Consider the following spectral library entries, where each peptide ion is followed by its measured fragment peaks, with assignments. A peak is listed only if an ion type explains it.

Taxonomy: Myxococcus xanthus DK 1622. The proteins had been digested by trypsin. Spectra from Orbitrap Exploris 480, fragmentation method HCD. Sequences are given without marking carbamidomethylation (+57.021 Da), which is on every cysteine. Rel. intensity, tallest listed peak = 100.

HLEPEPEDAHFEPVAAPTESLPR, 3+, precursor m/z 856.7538
251.15 82 b2
362.18 48 b3-H2O
380.19 42 b3
472.29 6 y4
569.32 7 y11++
578.26 41 b10++
606.29 9 b5
651.79 21 b11++
716.31 74 b12++
764.84 10 b13++
775.90 6 y14++
799.43 36 y7
811.42 11 y15++
814.37 9 b14++
849.89 10 b15++
870.47 19 y8
885.41 9 b16++
941.50 23 y9
981.98 18 y18++
1018.45 20 b9
1040.57 6 y10
1095.04 57 y20++
1137.62 100 y11
1150.55 26 y21-H2O++
1159.55 25 y21++
1216.09 12 y22++
1266.67 31 y12
1413.74 22 y13
1431.62 12 b12
Probability correct: 99%

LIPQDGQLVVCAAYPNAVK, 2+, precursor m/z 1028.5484
283.14 4 PNA internal
341.15 14 PQD internal
382.21 3 PNAV internal
398.17 3 PQDG internal
526.23 8 PQDGQ internal
528.32 29 y5
639.31 11 PQDGQL internal
691.38 9 y6
752.40 2 b7
762.41 6 y7
833.45 6 y8
906.47 2 y17-H2O++
906.95 8 y17-NH3++
915.47 76 y17++
915.97 100 y17++ isotope
993.48 16 y9
1092.55 22 y10
1191.62 14 y11
1304.70 10 y12
1432.75 2 y13
1489.78 6 y14
1604.81 8 y15
1829.93 5 y17
1830.92 7 y17 isotope
Probability correct: 99%